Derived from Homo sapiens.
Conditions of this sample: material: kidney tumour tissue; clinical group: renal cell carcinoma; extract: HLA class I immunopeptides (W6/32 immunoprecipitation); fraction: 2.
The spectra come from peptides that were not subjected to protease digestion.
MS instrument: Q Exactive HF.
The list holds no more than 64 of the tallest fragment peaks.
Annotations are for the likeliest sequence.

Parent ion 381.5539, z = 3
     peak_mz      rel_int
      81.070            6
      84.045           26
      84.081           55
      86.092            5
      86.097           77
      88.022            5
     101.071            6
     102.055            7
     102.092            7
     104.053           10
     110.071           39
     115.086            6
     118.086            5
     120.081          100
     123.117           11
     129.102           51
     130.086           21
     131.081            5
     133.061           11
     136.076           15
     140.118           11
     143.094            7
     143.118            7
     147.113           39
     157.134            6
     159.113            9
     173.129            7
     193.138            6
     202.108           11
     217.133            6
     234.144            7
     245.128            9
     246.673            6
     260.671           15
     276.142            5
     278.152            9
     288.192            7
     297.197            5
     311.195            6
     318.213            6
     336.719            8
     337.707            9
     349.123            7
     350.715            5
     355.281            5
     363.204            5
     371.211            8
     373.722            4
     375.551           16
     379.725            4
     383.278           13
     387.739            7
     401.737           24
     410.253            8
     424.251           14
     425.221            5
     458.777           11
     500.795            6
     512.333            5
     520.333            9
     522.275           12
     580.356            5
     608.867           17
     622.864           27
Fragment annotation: 120.081: imm(F), 86.097: imm(L/I), 84.081: imm(K-NH3), 129.102: y1-H2O, 110.071: imm(H), 147.113: y1, 130.086: y1-NH3, 375.551: p-H2O³⁺, 260.671: b4²⁺, 424.251: b7-H2O²⁺, 383.278: b3, 522.275: y4, 104.053: imm(M), 245.128: PF internal, 278.152: y2, 520.333: b4, 217.133: PF-CO internal, 311.195: b5²⁺, 350.715: b6-H2O²⁺, 355.281: a3, 425.221: y3
Matches:
* RIIHTPFMK [98%]
Mods: none
Molecular formula: C53H87N15O11S
Theoretical neutral mass: 1141.6430 Da
Precursor error: -2.8 ppm
Intensity explained: 58%
Cleavages seen: 6 of 8
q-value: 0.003
Protein match: Short transient receptor potential channel 1 (TRPC1, P48995)
Position in protein: 378-386